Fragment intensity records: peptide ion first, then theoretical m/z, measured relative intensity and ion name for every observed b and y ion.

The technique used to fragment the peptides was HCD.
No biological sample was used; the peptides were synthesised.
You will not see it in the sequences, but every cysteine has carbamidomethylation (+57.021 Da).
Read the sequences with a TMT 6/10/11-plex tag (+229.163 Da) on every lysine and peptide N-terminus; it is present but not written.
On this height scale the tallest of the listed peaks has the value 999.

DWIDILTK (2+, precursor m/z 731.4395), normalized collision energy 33
759.387 / 999 <b4>
703.492 / 579 <y4>
345.197 / 519 <b1>
818.518 / 470 <y5>
531.276 / 370 <b2>
477.323 / 350 <y2>
1117.682 / 340 <y7>
590.407 / 320 <y3>
644.361 / 320 <b3>
872.472 / 300 <b5>
376.276 / 290 <y1>
985.556 / 260 <b6>
931.603 / 220 <y6>
1086.603 / 120 <b7>

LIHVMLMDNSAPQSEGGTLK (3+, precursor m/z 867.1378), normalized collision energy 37
412.257 / 999 <b5 2+>
593.397 / 919 <b3>
704.450 / 819 <y5>
346.736 / 809 <b4 2+>
920.525 / 769 <y7>
468.799 / 759 <b6 2+>
1145.636 / 659 <y9>
376.276 / 619 <y1>
692.466 / 619 <b4>
297.202 / 579 <b3 2+>
591.832 / 529 <b8 2+>
823.506 / 509 <b5>
456.338 / 480 <b2>
936.590 / 320 <b6>
489.360 / 310 <y2>
573.322 / 310 <y9 2+>
833.493 / 260 <y6>
343.254 / 240 <b1>
647.429 / 240 <y4>
590.407 / 200 <y3>
648.854 / 200 <b9 2+>
1182.658 / 120 <b8>
692.370 / 110 <b10 2+>
534.319 / 100 <b7 2+>
1048.584 / 90 <y8>
1296.701 / 90 <b9>
1067.631 / 70 <b7>
1383.733 / 60 <b10>
1216.673 / 40 <y10>
524.795 / 30 <y8 2+>
727.888 / 30 <b11 2+>

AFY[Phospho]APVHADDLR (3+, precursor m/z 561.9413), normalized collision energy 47
288.203 / 999 <y2>
448.276 / 539 <b2>
691.305 / 420 <b3>
175.119 / 390 <y1>
301.207 / 350 <b1>
762.343 / 250 <b4>
589.294 / 160 <y5>
403.230 / 130 <y3>
692.308 / 120 <y11 2+>
726.353 / 90 <y6>
363.680 / 50 <y6 2+>
518.257 / 40 <y4>
958.464 / 30 <b6>
825.421 / 20 <y7>
859.395 / 20 <b5>
922.474 / 20 <y8>

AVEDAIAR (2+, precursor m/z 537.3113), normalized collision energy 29
430.277 / 999 <y4>
644.345 / 999 <b4>
175.119 / 460 <y1>
828.466 / 410 <b6>
715.382 / 360 <b5>
899.504 / 320 <b7>
773.415 / 190 <y7>
545.304 / 170 <y5>
301.207 / 160 <b1>
529.318 / 130 <b3>
246.156 / 110 <y2>
400.276 / 80 <b2>
674.347 / 60 <y6>

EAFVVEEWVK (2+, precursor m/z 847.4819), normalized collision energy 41
577.318 / 999 <b3>
430.250 / 759 <b2>
676.387 / 699 <b4>
359.213 / 679 <b1>
376.276 / 579 <y1>
775.455 / 330 <b5>
904.498 / 290 <b6>
1033.540 / 280 <b7>
475.344 / 270 <y2>
661.423 / 210 <y3>
790.466 / 120 <y4>
919.509 / 120 <y5>
1018.577 / 100 <y6>
1117.646 / 40 <y7>
1219.620 / 40 <b8>
1335.751 / 30 <y9>
1264.714 / 20 <y8>
1318.688 / 20 <b9>

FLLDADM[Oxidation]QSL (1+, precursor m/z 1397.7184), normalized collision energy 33
718.434 / 999 <b4>
904.498 / 729 <b6>
490.323 / 480 <b2>
377.239 / 390 <b1>
603.407 / 360 <b3>
789.471 / 210 <b5>
1051.533 / 50 <b7>
1179.592 / 50 <b8>
1266.624 / 30 <b9>
347.193 / 10 <y3>

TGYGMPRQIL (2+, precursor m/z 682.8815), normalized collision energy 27
489.265 / 999 <y8 2+>
617.334 / 787 <b9 2+>
739.365 / 772 <b5>
496.763 / 560 <b7 2+>
331.218 / 394 <b1>
560.792 / 318 <b8 2+>
1034.545 / 212 <y9>
608.324 / 182 <b4>
551.303 / 151 <b3>
814.460 / 136 <y7>
388.239 / 106 <b2>
977.524 / 91 <y8>
245.186 / 76 <y2>
992.518 / 61 <b7>
132.102 / 45 <y1>

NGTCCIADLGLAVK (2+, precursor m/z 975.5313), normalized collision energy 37
376.276 / 999 <y1>
1121.492 / 609 <b8>
829.571 / 340 <y6>
546.381 / 310 <y3>
822.344 / 290 <b5>
475.344 / 280 <y2>
716.487 / 270 <y5>
344.213 / 220 <b1>
935.428 / 210 <b6>
1291.597 / 190 <b10>
662.313 / 160 <b4>
1015.635 / 160 <y8>
1006.465 / 150 <b7>
502.282 / 130 <b3>
1234.576 / 130 <b9>
944.598 / 110 <y7>
1404.681 / 110 <b11>
401.235 / 100 <b2>
1475.718 / 100 <b12>
659.465 / 90 <y4>
1574.787 / 50 <b13>
1128.719 / 40 <y9>
1606.849 / 40 <y13>
1288.750 / 30 <y10>
1448.780 / 30 <y11>

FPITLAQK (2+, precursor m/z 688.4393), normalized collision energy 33
377.239 / 999 <b1>
999.640 / 809 <y7>
575.371 / 220 <y3>
789.503 / 200 <y5>
376.276 / 170 <y1>
504.334 / 160 <y2>
587.375 / 90 <b3>
801.507 / 80 <b5>
500.324 / 70 <y7 2+>
872.544 / 70 <b6>
474.291 / 40 <b2>
902.587 / 40 <y6>

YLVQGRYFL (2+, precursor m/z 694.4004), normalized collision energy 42
506.318 / 999 <b2>
393.234 / 989 <b1>
605.386 / 729 <b3>
473.787 / 400 <b6 2+>
279.170 / 250 <y2>
733.445 / 250 <b4>
882.483 / 220 <y7>
995.567 / 180 <y8>
790.466 / 130 <b5>
655.356 / 110 <y5>
783.415 / 100 <y6>
132.102 / 40 <y1>
598.335 / 40 <y4>
555.319 / 30 <b7 2+>
628.853 / 20 <b8 2+>

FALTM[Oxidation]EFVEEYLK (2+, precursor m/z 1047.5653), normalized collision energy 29
376.276 / 999 <y1>
561.360 / 902 <b3>
448.276 / 638 <b2>
377.239 / 486 <b1>
489.360 / 472 <y2>
652.423 / 402 <y3>
781.466 / 347 <y4>
910.508 / 347 <y5>
662.407 / 305 <b4>
938.485 / 264 <b6>
1009.577 / 250 <y6>
1156.645 / 194 <y7>
1184.622 / 194 <b8>
1313.665 / 180 <b9>
1285.688 / 153 <y8>
809.443 / 125 <b5>

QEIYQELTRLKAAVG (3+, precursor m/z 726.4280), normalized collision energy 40
487.271 / 999 <b2>
600.355 / 939 <b3>
358.229 / 519 <b1>
763.419 / 490 <b4>
1020.520 / 370 <b6>
579.382 / 320 <y9 2+>
891.477 / 290 <b5>
910.528 / 240 <y14 2+>
787.524 / 210 <y6>
674.440 / 180 <y5>
846.006 / 160 <y13 2+>
789.464 / 150 <y12 2+>
695.880 / 90 <b9 2+>
1133.604 / 90 <b7>
1286.799 / 80 <y10>
175.108 / 60 <y2>
707.933 / 60 <y11 2+>
1234.652 / 50 <b8>
472.316 / 40 <y7 2+>

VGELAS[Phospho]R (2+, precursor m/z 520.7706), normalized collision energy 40
515.303 / 999 <b3>
175.119 / 529 <y1>
628.387 / 410 <b4>
329.239 / 250 <b1>
386.260 / 140 <b2>
699.424 / 90 <b5>